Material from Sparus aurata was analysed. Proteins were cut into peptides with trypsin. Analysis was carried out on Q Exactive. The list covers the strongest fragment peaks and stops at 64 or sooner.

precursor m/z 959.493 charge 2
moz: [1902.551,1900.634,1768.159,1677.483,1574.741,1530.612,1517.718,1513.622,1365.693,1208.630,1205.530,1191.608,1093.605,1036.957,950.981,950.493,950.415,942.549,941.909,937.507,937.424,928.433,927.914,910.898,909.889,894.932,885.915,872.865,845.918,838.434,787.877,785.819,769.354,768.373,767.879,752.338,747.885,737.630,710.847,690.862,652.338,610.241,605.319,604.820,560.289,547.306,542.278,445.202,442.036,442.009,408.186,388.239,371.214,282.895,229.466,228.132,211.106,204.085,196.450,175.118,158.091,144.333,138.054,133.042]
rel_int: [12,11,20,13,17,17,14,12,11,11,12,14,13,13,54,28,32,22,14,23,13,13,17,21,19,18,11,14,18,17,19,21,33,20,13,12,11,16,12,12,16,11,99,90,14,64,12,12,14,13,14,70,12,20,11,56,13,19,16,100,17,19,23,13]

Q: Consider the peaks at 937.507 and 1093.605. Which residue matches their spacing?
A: Observed 156.098, residue mass 156.101, matched to arginine (R).

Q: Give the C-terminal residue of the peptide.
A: R, arginine.

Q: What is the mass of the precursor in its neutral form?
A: With 1.00728 as the proton mass, (m/z − 1.00728) × 2 = 1916.971 Da.

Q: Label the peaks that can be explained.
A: 175.118 is y1 +R; 652.338 is y5; 838.434 is y7 +SV; 937.507 is y8 +V; 1093.605 is y9 +R; 547.306 is y9^2; 1208.630 is y10 +D; 604.820 is y10^2; 767.879 is y13^2 +PND; 845.918 is y15^2 +VG; 228.132 is b2 +LN; 1365.693 is b13; 158.091 is y1-NH3; 408.186 is y3-NH3; 1191.608 is y10-NH3; 710.847 is y12-NH3^2; 1517.718 is y13-NH3; 1574.741 is y14-NH3; 787.877 is y14-NH3^2; 211.106 is b2-NH3; 950.981 is p-NH3^2; 605.319 is y10^2 M+1; 768.373 is y13^2 M+1

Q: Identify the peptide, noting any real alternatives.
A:
- LNVGPNDDRVSVVQYSR [0.99]

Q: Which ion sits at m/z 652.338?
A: m/z 652.338 corresponds to y5, i.e. the last 5 residues (VQYSR), charge 1+.